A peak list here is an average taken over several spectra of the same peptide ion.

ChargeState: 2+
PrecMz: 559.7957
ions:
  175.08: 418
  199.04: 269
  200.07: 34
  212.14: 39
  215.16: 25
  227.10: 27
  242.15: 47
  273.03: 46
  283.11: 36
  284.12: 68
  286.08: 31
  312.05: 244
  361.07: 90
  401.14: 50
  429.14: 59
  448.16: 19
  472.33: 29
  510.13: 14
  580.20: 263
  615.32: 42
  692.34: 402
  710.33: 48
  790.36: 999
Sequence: DTIPLAFADR
Match confidence: high
Modified residues: none
Share of listed intensity explained: 45%
Bond coverage: 3 of 9
Order taken from the database: D1-P4, L5-F7, A8-D9
Marked peaks: 175.08 [y1] | 199.04 [b2-H2O] | 273.03 [y2-NH3] | 312.05 [b3-H2O] | 361.07 [y3] | 692.34 [y6]

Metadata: Derived from Zea mays. Fragmentation was carried out by HCD. Fragments were measured at unit resolution, so match them within 0.5 m/z.